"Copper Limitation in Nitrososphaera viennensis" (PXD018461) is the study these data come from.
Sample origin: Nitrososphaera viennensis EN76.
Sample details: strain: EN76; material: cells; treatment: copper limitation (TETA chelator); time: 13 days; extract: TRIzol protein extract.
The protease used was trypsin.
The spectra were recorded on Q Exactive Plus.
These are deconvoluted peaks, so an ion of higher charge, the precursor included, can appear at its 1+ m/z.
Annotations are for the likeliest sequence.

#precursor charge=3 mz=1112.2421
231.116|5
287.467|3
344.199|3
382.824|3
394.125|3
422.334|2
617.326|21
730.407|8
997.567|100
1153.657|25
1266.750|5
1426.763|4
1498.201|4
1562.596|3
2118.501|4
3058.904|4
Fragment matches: 231.116 [b2], 344.199 [b3], 617.326 [y7], 730.407 [y8], 997.567 [y11], 1153.657 [y13], 1266.750 [y14], 1426.763 [y15]
Best hit: MVIPVSAYLDGQYGVSDLC[Carbamidomethyl]IGVPAVIGAGGVEK (prob. 0.90)
Elemental formula: C149H240N36O46S2; Precursor mass error: +1.7 ppm; Intensity explained: 87%; Cleavages seen: 8 of 32; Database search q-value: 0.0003; Species: Nitrososphaera viennensis; Observed mass: 3333.704 Da